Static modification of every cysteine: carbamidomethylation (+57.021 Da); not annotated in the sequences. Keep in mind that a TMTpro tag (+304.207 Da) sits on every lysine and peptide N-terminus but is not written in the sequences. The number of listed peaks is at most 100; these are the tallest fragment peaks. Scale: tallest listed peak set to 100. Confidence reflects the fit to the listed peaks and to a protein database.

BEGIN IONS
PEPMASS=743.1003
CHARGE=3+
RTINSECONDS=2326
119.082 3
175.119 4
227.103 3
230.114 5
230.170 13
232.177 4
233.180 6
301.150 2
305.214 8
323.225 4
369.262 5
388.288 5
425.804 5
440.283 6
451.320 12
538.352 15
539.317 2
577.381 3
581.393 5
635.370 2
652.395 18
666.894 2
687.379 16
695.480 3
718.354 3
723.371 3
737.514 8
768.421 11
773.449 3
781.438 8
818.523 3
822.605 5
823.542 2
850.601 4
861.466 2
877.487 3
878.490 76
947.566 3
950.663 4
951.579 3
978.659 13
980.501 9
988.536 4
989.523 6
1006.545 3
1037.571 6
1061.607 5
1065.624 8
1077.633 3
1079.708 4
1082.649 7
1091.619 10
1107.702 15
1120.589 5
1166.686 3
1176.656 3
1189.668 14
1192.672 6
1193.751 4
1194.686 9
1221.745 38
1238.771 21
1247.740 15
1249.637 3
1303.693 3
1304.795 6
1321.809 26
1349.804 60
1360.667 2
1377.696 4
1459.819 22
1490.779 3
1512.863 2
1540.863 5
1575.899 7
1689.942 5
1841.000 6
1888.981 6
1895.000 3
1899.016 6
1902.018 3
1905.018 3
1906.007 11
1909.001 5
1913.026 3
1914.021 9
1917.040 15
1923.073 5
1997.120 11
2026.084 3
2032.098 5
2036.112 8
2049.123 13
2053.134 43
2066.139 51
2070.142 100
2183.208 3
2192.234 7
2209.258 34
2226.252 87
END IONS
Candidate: KIQENQPENSK (prob. 0.99)
Chemical formula: C78[13C]21H166N20[15N]6O30
Calculated monoisotopic mass: 2226.2790 Da
Cleavages seen: 10 of 10
Source protein: Dystonin (Dst, A0A8I5ZQD4)
Species: Rattus norvegicus
Stretches of unproven order: none
Peak labels:
305.214: whole tag
369.262: b(1)^2+
425.804: b(2)^2+
451.320: y(1)
538.352: y(2)
635.370: y(3)-NH3
652.395: y(3)
666.894: b(6)-NH3^2+
737.514: b(1)
781.438: y(4)
822.605: a(2)
850.601: b(2)
861.466: y(5)-NH3
878.490: y(5)
950.663: a(3)
978.659: b(3)
988.536: y(6)-H2O
989.523: y(6)-NH3
1006.545: y(6)
1079.708: a(4)
1107.702: b(4)
1120.589: y(7)
1193.751: a(5)
1221.745: b(5)
1249.637: y(8)
1321.809: a(6)
1349.804: b(6)
1360.667: y(9)-NH3
1377.696: y(9)
1490.779: y(10)
1575.899: b(8)
1689.942: b(9)

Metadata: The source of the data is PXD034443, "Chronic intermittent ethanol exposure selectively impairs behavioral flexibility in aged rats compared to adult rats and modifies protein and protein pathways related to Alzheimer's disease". Source organism: Rattus norvegicus. The protein sample was treated with trypsin for digestion. The data come from Q Exactive HF.